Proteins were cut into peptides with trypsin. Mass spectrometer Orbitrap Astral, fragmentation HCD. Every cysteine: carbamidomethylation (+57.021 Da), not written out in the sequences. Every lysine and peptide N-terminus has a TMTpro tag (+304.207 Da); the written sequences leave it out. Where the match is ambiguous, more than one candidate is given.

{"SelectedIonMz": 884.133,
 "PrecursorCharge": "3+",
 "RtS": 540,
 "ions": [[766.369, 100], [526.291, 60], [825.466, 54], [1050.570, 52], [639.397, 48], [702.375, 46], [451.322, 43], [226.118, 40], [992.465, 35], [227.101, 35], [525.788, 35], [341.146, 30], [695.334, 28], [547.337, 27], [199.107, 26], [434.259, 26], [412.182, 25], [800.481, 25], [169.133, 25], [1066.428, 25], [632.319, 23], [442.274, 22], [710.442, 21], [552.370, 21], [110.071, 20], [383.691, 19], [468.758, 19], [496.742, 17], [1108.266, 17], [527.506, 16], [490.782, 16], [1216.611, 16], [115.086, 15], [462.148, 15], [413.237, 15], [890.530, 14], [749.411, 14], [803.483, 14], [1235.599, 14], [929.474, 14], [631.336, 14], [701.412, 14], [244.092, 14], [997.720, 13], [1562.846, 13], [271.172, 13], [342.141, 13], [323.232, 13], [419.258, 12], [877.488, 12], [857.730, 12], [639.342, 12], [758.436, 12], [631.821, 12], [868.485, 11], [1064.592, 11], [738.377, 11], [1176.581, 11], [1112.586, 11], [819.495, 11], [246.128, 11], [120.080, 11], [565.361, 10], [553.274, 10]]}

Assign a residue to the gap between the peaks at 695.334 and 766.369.
Gap: 71.035 | Match: alanine (A) | Residue mass: 71.037

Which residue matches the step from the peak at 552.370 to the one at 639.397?
Taking the difference yields 87.027, in agreement with serine (S), residue mass 87.032.

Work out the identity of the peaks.
451.322 is y1 +K, 552.370 is y2 +T, 639.397 is y3 +S, 710.442 is y4 +A, 825.466 is y5 +D, 413.237 is y5(2+), 1050.570 is y7 +PQ, 525.788 is y7(2+), 695.334 is b4, 766.369 is b5 +A, 992.465 is b7 +PE, 1176.581 is b9 +LA, 468.758 is y6-17(2+), 631.336 is b4-64, 702.375 is b5-64, 1112.586 is b9-64, 738.377 is a5, 244.092 is int(GGE), 341.146 is int(PQD), 412.182 is int(PQDA)

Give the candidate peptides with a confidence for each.
1. M(ox)GGEAPELALDPVPQDASTK 99%